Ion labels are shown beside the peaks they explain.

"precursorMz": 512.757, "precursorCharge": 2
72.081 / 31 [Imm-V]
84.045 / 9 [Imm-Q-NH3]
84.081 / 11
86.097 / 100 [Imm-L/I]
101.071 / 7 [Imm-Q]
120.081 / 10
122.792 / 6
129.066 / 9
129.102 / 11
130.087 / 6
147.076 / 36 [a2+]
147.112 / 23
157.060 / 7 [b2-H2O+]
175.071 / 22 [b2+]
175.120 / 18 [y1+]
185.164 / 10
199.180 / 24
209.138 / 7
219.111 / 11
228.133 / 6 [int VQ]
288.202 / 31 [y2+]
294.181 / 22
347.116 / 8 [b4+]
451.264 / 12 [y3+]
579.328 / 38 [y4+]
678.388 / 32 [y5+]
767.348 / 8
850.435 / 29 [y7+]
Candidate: SSGDVQYLR
Chance of being right: 0.99
Modified residues: none
Molecular formula: C43H69N13O16
Theoretical neutral mass: 1023.4985 Da
Matched intensity: 71%
Bond coverage: 6 of 8
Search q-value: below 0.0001
Precursor neutral mass: 1023.499 Da
Order taken from the database: G3-D4

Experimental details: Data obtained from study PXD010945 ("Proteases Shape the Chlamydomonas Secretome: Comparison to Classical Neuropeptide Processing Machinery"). Derived from Chlamydomonas reinhardtii. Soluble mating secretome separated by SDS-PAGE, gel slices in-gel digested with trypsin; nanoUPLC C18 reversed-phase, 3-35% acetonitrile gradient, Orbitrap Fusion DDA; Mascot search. Sample conditions: material: soluble secretome of mating gametes; extract: SDS-PAGE gel slice, tryptic digest. Protease: trypsin. Mass spectrometer used: Orbitrap Fusion.